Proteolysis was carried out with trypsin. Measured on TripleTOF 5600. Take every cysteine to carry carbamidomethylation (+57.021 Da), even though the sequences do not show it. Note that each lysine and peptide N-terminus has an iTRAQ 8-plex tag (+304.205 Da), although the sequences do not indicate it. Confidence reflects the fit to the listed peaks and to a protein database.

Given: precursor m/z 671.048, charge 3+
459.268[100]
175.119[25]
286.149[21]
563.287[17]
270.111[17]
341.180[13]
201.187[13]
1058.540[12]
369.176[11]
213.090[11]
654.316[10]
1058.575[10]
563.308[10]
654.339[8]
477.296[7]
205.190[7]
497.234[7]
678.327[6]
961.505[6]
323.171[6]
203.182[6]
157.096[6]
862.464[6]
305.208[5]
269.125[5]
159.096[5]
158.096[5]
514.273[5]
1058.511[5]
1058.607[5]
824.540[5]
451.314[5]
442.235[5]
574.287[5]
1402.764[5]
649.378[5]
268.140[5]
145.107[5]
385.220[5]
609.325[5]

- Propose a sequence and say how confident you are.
  SKEPVALDTWTR
Confidence: 0.99
Competing matches: none

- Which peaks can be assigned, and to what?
  175.119	y1
563.287	y4
678.327	y5
961.505	y8
1058.575	y9
824.540	b2
477.296	b3(2+)

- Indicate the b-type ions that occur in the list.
  b2 and b3.